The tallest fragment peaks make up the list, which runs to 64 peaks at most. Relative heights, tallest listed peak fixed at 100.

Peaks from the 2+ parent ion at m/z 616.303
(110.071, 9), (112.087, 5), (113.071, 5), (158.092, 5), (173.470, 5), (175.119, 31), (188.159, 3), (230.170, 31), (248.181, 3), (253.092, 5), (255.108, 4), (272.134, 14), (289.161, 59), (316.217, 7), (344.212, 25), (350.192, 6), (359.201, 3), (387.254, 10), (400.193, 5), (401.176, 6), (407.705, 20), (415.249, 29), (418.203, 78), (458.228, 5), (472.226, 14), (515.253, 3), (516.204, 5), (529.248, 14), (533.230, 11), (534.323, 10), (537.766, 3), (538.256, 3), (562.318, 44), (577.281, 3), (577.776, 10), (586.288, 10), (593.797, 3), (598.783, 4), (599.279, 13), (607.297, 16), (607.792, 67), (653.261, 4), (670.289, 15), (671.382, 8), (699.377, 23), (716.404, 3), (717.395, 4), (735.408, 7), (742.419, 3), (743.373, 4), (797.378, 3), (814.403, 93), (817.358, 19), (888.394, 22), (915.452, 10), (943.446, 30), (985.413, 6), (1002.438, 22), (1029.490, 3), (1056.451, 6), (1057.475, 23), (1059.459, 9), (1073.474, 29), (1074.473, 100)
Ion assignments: b5 = 814.403, y3 = 418.203, prec-NH3^2 = 607.792, y2 = 289.161, b3 = 562.318, y1 = 175.119, intact tag = 230.170, b6 = 943.446, b2 = 415.249, b1 = 344.212, b4 = 699.377, y7 = 888.394, b5^2 = 407.705, y6 = 817.358, prec-H2O^2 = 607.297, y5 = 670.289, b7^2 = 529.248, b6^2 = 472.226, y2-NH3 = 272.134, y4 = 533.230, a2 = 387.254, a3 = 534.323, a6 = 915.452, immonium H = 110.071, a4 = 671.382, a1 = 316.217, b4^2 = 350.192, y3-NH3 = 401.176, immonium R-NH3 = 112.087, y4-NH3 = 516.204, int. HD = 253.092, y3-H2O = 400.193, y1-NH3 = 158.092, y5-NH3 = 653.261, b5-NH3 = 797.378
Peptide call: [+229.1629]-NAFHDENR
Confidence: confident
Theoretical neutral mass: 1230.5944 Da; Share of listed intensity explained: 71%; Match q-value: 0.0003; Source protein: Uncharacterized protein (CTHT_0015110, G0S1W9); Protein positions: 178-185; Protein's organism: Chaetomium thermophilum; Neutral mass: 1230.591 Da; Order not fixed by the main ion series: none

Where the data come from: Organism: Thermochaetoides thermophila. Experimental condition: strain: CGMCC 3.17990; material: mycelium; medium: CCM medium; time: 3 days growth; temperature: 30, 50 and 55 °C mixed in one TMT set; fraction: 4. The sample was digested using trypsin. Acquisition details: instrument Q Exactive Plus, fragmentation HCD.